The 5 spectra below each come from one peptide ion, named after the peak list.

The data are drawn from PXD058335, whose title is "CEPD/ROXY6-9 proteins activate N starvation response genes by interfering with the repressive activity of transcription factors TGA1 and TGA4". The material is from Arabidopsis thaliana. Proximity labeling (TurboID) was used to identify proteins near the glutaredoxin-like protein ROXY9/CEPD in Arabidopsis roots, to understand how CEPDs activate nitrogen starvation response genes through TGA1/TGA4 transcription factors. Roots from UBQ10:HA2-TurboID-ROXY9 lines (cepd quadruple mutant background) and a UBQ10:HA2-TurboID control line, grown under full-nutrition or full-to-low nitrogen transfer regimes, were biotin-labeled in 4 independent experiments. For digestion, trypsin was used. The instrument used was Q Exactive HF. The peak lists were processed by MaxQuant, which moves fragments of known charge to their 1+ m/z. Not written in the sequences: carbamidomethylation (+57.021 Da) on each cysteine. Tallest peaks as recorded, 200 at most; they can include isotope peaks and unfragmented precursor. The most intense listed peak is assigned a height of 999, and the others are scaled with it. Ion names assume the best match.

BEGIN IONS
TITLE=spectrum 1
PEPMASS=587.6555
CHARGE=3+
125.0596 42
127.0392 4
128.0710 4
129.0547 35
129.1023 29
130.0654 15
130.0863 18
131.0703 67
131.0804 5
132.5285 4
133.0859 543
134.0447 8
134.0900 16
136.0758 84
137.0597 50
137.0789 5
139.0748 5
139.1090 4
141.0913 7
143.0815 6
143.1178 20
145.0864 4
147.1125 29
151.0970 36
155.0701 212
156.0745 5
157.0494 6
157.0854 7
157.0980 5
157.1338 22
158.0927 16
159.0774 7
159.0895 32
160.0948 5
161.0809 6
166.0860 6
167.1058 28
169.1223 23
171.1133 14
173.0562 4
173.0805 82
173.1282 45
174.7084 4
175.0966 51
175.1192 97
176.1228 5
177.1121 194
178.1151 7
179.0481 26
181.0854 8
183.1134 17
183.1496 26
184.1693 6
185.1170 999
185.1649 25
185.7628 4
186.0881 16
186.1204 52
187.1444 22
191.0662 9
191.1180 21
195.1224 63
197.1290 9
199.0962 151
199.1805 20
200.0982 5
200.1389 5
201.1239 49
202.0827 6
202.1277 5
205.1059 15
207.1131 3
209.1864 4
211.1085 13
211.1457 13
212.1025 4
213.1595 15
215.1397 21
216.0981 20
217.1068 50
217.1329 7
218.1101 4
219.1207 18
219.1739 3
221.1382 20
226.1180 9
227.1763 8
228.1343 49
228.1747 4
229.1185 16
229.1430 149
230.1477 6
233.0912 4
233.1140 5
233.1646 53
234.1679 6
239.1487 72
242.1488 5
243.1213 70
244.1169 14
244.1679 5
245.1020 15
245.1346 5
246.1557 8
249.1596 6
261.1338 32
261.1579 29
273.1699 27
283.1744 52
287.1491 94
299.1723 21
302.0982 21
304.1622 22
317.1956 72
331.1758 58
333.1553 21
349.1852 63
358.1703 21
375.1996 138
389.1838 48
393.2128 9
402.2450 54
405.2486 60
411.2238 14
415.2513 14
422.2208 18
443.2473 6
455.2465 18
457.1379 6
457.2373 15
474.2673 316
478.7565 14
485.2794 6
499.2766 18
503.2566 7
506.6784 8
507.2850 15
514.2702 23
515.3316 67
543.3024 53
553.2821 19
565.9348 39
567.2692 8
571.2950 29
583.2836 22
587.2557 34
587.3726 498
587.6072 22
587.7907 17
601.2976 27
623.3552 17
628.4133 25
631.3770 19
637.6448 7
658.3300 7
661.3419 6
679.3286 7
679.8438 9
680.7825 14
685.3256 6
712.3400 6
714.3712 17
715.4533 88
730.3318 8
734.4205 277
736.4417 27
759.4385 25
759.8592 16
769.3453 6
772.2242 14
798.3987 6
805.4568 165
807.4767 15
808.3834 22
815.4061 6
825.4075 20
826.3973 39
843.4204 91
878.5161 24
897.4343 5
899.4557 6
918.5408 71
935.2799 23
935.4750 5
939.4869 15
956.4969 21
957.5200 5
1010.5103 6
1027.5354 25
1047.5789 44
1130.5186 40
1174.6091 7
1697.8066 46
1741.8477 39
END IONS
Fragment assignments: 175.1192 -> y1+ +R, 304.1622 -> y2+ +E, 375.1996 -> y3+ +A, 474.2673 -> y4+ +V, 734.4205 -> y6+ +FI, 805.4568 -> y7+ +A, 918.5408 -> y8+ +L, 1047.5789 -> y9+ +E, 228.1343 -> b2+ +LN, 299.1723 -> b3+ +A, 601.2976 -> b6+ +SQS, 714.3712 -> b7+ +L, 843.4204 -> b8+ +E, 956.4969 -> b9+ +L, 1027.5354 -> b10+ +A, 1174.6091 -> b11+ +F, 158.0927 -> y1-NH3+, 358.1703 -> y3-NH3+, 457.2373 -> y4-NH3+, 211.1085 -> b2-NH3+, 583.2836 -> b6-H2O+, 825.4075 -> b8-H2O+, 826.3973 -> b8-NH3+, 939.4869 -> b9-NH3+, 1010.5103 -> b10-NH3+, 200.1389 -> a2+, 443.2473 -> internal SLEL, 176.1228 -> y1+ M+1
Sequence: LNASQSLELAFIVAER
Assignment confidence: 99%

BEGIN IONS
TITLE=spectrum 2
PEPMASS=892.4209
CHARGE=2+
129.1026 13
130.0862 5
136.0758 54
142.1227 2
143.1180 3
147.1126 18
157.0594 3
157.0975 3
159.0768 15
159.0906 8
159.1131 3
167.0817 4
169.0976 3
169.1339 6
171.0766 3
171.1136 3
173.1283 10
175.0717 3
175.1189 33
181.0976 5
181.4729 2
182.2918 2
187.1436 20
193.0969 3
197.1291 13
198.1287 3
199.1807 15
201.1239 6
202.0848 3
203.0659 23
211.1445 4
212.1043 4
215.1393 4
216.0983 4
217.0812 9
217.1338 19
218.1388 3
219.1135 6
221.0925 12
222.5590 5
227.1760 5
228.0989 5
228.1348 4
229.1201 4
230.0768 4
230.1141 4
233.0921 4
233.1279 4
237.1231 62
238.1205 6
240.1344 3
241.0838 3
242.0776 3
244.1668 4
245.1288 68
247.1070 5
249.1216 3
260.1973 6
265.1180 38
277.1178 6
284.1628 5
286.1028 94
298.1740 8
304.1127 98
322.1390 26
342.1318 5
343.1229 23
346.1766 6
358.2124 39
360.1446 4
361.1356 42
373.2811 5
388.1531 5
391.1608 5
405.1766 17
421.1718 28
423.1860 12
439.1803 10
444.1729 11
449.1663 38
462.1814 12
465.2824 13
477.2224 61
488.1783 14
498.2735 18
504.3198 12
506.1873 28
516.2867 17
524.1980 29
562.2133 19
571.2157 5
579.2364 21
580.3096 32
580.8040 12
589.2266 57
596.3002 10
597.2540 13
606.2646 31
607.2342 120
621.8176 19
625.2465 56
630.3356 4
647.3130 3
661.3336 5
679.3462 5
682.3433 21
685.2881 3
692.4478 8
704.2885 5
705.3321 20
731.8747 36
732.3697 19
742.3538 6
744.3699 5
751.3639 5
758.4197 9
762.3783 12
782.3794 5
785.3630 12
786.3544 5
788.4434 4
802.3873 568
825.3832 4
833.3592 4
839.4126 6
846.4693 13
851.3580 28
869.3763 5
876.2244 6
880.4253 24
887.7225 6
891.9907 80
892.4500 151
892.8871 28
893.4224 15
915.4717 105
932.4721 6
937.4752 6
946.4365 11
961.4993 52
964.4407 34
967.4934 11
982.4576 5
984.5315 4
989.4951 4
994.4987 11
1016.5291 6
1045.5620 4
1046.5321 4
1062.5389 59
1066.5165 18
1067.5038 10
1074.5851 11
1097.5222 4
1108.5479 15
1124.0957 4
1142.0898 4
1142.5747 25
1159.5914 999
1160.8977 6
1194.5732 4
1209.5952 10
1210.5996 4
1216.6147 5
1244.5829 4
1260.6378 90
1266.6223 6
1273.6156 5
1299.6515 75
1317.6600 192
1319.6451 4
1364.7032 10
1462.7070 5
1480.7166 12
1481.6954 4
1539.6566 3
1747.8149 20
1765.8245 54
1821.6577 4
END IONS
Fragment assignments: 175.1189 -> y1+ +R, 477.2224 -> y4+ +GNM, 606.2646 -> y5+ +E, 705.3321 -> y6+ +V, 802.3873 -> y7+ +P, 915.4717 -> y8+ +L, 1062.5389 -> y9+ +F, 1159.5914 -> y10+ +P, 1260.6378 -> y11+ +T, 1317.6600 -> y12+ +G, 1480.7166 -> y13+ +Y, 203.0659 -> b2+ +SD, 304.1127 -> b3+ +T, 524.1980 -> b5+ +YG, 625.2465 -> b6+ +T, 982.4576 -> b9+ +PFL, 785.3630 -> y7-NH3+, 1142.5747 -> y10-NH3+, 621.8176 -> y11-H2O++, 1299.6515 -> y12-H2O+, 1462.7070 -> y13-H2O+, 782.3794 -> y14-H2O++, 286.1028 -> b3-H2O+, 449.1663 -> b4-H2O+, 506.1873 -> b5-H2O+, 607.2342 -> b6-H2O+, 704.2885 -> b7-H2O+, 851.3580 -> b8-H2O+, 964.4407 -> b9-H2O+, 175.0717 -> a2+, 597.2540 -> a6+, 159.0768 -> internal GT, 169.1339 -> internal PV-CO, 193.0969 -> internal YG-CO, 197.1291 -> internal PV, 201.1239 -> internal VE-CO, 211.1445 -> internal LP, 217.0812 -> internal DT, 217.1338 -> internal PF-CO, 221.0925 -> internal YG, 229.1201 -> internal VE, 237.1231 -> internal TY-CO, 245.1288 -> internal PF, 247.1070 -> internal TY-H2O, 265.1180 -> internal TY, 322.1390 -> internal TYG, 346.1766 -> internal TPF, 358.2124 -> internal PFL, 423.1860 -> internal TYGT, 136.0758 -> imm Y, 218.1388 -> internal PF-CO M+1
Sequence: SDTYGTPFLPVEGNMR
Assignment confidence: 99%

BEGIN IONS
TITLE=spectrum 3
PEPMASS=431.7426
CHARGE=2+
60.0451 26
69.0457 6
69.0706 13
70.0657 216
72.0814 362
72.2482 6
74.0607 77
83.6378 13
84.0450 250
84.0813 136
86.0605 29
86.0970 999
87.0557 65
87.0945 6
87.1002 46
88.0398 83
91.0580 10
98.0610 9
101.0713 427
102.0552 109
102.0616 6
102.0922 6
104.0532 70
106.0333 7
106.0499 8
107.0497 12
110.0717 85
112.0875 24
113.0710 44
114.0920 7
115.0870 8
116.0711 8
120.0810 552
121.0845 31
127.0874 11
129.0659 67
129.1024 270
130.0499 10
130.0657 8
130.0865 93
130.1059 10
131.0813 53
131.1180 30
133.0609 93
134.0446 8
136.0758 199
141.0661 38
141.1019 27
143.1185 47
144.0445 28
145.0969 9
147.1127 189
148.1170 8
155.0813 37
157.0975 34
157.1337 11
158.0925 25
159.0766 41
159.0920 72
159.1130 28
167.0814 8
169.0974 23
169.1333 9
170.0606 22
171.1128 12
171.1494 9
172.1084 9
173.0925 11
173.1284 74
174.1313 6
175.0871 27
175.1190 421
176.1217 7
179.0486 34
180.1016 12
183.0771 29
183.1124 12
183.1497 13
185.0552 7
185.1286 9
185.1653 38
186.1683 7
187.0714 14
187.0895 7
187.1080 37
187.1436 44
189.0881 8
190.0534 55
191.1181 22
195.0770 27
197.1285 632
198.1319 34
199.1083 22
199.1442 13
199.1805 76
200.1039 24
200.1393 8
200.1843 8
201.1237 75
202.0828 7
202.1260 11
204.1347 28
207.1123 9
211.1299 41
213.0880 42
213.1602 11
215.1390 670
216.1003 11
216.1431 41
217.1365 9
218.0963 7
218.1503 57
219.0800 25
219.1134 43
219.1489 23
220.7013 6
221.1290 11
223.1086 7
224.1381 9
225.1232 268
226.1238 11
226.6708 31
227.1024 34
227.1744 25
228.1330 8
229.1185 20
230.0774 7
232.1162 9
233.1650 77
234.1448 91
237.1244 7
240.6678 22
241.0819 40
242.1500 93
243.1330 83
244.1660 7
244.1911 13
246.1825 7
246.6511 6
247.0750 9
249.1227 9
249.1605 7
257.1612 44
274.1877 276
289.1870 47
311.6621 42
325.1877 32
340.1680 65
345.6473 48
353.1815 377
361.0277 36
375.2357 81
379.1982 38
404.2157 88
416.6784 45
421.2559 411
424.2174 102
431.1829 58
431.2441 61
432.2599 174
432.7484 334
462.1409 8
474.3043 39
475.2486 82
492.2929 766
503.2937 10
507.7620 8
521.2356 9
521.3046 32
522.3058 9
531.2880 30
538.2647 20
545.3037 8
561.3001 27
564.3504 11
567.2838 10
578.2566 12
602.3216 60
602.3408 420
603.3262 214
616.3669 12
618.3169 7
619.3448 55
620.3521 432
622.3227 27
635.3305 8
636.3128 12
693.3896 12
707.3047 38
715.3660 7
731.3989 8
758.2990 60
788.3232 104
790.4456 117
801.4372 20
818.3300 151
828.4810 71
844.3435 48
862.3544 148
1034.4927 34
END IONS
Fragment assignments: 175.1190 -> y1+ +R, 274.1877 -> y2+ +V, 421.2559 -> y3+ +F, 492.2929 -> y4+ +A, 246.6511 -> y4++, 620.3521 -> y5+ +Q, 243.1330 -> b2+ +EL, 158.0925 -> y1-NH3+, 257.1612 -> y2-NH3+, 603.3262 -> y5-NH3+, 225.1232 -> b2-H2O+, 353.1815 -> b3-H2O+, 424.2174 -> b4-H2O+, 102.0552 -> a1+, 215.1390 -> a2+, 172.1084 -> internal QA-CO, 191.1181 -> internal AF-CO, 200.1039 -> internal QA, 219.1134 -> internal AF, 242.1500 -> internal LQ, 72.0814 -> imm V, 84.0450 -> imm E-H2O, 86.0970 -> imm L/I, 101.0713 -> imm Q, 112.0875 -> imm R-NH3, 120.0810 -> imm F, 87.1002 -> imm L/I M+1, 121.0845 -> imm F M+1, 176.1217 -> y1+ M+1, 216.1431 -> a2+ M+1, 226.1238 -> b2-H2O+ M+1
Sequence: ELQAFVR
Assignment confidence: 99%

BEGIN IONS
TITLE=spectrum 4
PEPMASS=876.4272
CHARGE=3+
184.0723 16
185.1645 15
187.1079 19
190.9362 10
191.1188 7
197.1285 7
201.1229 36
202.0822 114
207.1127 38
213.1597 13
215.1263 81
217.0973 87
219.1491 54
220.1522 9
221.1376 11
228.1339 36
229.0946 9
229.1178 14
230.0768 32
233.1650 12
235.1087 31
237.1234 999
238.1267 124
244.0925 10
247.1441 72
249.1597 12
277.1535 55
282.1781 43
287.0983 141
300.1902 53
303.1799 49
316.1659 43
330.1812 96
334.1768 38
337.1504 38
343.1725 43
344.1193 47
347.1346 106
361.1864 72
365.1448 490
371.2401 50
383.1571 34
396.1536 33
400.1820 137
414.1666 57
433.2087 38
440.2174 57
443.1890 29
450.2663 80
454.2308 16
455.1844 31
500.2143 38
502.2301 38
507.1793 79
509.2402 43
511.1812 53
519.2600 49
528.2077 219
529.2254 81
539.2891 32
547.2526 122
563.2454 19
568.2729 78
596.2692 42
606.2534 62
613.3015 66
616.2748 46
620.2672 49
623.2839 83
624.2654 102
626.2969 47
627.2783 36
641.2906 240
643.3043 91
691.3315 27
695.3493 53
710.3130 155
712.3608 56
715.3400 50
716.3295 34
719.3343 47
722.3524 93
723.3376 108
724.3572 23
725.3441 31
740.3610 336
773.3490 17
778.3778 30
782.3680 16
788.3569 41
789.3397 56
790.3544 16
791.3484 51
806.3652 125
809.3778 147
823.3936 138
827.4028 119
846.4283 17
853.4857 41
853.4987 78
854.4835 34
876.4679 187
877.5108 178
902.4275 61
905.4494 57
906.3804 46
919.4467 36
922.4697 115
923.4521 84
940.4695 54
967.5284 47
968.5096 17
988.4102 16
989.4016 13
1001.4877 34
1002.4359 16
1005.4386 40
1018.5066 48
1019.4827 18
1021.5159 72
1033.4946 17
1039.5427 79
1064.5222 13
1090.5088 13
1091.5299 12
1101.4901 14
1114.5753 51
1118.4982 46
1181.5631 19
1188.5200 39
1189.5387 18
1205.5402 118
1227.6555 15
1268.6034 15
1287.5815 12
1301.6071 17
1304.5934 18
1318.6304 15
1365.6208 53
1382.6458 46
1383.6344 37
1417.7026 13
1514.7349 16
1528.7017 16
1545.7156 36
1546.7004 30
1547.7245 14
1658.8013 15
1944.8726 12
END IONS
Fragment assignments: 237.1234 -> y2+ +FA, 202.0822 -> b2+ +NS, 365.1448 -> b3+ +Y, 528.2077 -> b4+ +Y, 641.2906 -> b5+ +L, 740.3610 -> b6+ +V, 940.4695 -> b8+ +SL, 1039.5427 -> b9+ +V, 1268.6034 -> b11+ +DN, 1382.6458 -> b12+ +N, 1545.7156 -> b13+ +Y, 1658.8013 -> b14+ +I, 1944.8726 -> b17+ +NGD, 184.0723 -> b2-H2O+, 347.1346 -> b3-H2O+, 511.1812 -> b4-NH3+, 623.2839 -> b5-H2O+, 624.2654 -> b5-NH3+, 722.3524 -> b6-H2O+, 723.3376 -> b6-NH3+, 809.3778 -> b7-H2O+, 922.4697 -> b8-H2O+, 923.4521 -> b8-NH3+, 1365.6208 -> b12-NH3+, 1528.7017 -> b13-NH3+, 337.1504 -> a3+, 500.2143 -> a4+, 712.3608 -> a6+, 185.1645 -> internal LV-CO, 187.1079 -> internal VS, 201.1229 -> internal SL, 207.1127 -> internal FS-CO, 213.1597 -> internal LV, 217.0973 -> internal FS-H2O, 219.1491 -> internal VF-CO, 228.1339 -> internal IN, 229.0946 -> internal NN, 229.1178 -> internal DI, 230.0768 -> internal DN, 235.1087 -> internal FS, 247.1441 -> internal VF, 249.1597 -> internal YL-CO, 277.1535 -> internal YL, 282.1781 -> internal LVS-H2O, 287.0983 -> internal NGD, 300.1902 -> internal LVS, 316.1659 -> internal FSV-H2O, 334.1768 -> internal FSV, 344.1193 -> internal DNN, 396.1536 -> internal SYY-H2O, 400.1820 -> internal INGD, 414.1666 -> internal SYY, 433.2087 -> internal GDIF, 440.2174 -> internal YYL, 443.1890 -> internal VDNN, 507.1793 -> internal DNNY, 539.2891 -> internal YYLV, 220.1522 -> internal VF-CO M+1, 238.1267 -> y2+ M+1
Sequence: NSYYLVSLVDNNYINGDIFSVFA
Assignment confidence: 99%

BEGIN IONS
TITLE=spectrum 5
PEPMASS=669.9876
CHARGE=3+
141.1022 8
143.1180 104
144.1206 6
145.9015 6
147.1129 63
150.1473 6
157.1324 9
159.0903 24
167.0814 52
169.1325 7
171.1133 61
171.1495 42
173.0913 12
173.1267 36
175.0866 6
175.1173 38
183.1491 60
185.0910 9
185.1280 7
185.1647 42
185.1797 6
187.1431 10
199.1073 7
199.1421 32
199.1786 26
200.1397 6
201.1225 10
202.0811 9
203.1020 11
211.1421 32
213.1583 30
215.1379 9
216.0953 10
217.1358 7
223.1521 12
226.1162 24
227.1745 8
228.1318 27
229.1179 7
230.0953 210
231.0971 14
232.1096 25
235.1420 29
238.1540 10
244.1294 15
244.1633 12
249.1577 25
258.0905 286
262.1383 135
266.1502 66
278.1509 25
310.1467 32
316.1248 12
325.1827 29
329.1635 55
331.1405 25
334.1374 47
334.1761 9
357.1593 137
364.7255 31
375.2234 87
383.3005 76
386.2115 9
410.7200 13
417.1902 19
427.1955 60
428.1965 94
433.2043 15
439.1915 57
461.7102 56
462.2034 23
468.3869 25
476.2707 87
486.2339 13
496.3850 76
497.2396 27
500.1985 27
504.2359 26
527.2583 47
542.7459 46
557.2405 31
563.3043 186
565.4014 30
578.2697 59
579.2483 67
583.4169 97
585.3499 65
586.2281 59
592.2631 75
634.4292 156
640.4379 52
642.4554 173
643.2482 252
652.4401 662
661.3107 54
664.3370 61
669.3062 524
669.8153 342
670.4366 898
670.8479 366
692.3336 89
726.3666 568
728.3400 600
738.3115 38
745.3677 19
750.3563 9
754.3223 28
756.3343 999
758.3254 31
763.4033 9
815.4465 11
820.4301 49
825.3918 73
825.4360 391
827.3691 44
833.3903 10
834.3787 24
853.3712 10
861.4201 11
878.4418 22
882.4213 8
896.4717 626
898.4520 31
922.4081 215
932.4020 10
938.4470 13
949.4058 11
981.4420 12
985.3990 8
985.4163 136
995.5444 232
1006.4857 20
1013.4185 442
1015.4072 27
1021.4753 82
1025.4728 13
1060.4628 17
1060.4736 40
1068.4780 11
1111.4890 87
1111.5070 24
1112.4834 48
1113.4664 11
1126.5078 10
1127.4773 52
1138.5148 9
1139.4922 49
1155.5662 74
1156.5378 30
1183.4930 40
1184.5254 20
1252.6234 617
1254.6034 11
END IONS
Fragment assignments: 147.1129 -> y1+ +K, 262.1383 -> y2+ +D, 375.2234 -> y3+ +I, 476.2707 -> y4+ +T, 563.3043 -> y5+ +S, 726.3666 -> y6+ +Y, 825.4360 -> y7+ +V, 896.4717 -> y8+ +A, 995.5444 -> y9+ +V, 1155.5662 -> y10+ +C, 1252.6234 -> y11+ +P, 173.0913 -> b2+ +TA, 310.1467 -> b3+ +H, 439.1915 -> b4+ +E, 586.2281 -> b5+ +M[Oxidation], 643.2482 -> b6+ +G, 756.3343 -> b7+ +I, 427.1955 -> b8++ +P, 1013.4185 -> b9+ +C, 592.2631 -> b11++ +VA, 244.1294 -> y2-H2O+, 579.2483 -> b6-CH4SO+, 692.3336 -> b7-CH4SO+, 728.3400 -> a7+, 985.4163 -> a9+, 143.1180 -> internal GI-CO, 171.1133 -> internal GI, 183.1491 -> internal IP-CO, 187.1431 -> internal TI-CO, 201.1225 -> internal ID-CO, 211.1421 -> internal IP, 215.1379 -> internal TI, 229.1179 -> internal ID, 230.0953 -> internal PC-CO, 258.0905 -> internal PC, 331.1405 -> internal CVA, 334.1761 -> internal AVY, 357.1593 -> internal PCV, 428.1965 -> internal GIPC, 144.1206 -> internal GI-CO M+1, 231.0971 -> internal PC-CO M+1
Sequence: TAHEM[Oxidation]GIPCVAVYSTIDK
Assignment confidence: 99%